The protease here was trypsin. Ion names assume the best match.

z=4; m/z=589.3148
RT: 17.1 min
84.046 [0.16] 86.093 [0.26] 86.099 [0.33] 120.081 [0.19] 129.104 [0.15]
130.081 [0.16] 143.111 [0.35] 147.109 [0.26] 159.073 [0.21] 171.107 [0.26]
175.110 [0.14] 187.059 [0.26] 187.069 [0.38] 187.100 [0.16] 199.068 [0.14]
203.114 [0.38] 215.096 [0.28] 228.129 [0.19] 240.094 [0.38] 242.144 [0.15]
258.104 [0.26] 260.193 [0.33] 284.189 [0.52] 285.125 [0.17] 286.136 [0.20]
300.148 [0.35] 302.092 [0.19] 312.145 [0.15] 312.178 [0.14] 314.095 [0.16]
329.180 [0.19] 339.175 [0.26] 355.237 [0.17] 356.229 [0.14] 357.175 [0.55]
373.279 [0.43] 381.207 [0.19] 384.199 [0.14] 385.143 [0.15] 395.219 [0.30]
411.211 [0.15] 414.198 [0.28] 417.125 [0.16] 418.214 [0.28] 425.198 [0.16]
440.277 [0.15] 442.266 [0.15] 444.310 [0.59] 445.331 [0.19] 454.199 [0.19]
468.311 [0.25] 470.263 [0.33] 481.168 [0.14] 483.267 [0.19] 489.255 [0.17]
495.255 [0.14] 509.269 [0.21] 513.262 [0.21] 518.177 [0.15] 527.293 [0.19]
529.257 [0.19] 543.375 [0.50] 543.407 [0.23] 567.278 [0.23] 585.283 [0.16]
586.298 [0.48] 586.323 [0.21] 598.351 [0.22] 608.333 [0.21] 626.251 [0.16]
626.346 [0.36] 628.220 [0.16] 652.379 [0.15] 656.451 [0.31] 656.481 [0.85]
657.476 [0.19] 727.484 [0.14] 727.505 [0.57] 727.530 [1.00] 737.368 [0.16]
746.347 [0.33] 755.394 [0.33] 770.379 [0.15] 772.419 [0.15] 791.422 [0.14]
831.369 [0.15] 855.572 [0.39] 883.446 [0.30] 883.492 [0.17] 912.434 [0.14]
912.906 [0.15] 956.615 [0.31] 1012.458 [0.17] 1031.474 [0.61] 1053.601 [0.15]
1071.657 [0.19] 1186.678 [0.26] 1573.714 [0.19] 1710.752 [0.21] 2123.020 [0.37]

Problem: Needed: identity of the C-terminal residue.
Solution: Lysine (K).

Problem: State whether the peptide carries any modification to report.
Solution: Nope.

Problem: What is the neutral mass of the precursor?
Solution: By the relation M = (m/z − 1.00728) × 4, M is 2353.230 Da.

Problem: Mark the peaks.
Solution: y2 260.193, y3 373.279, y4 444.310, y6 656.481, y7 727.505, y8 855.572, y9 956.615, y10 1071.657, y11 1186.678, b4 357.175, b5 470.263, b7 626.346, b8 755.394, b9 883.446, y1-H2O 129.104, y15-H2O²⁺ 791.422, b6-H2O 509.269, b7-H2O 608.333, a4 329.180, a5 442.266, a7 598.351, int GVEQ 414.198, int DADD 417.125, Imm-E-H2O 84.046, Imm-L/I 86.099

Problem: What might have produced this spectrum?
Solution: GLGEIGVEQVDADDTQALVALIK [confident, 99%]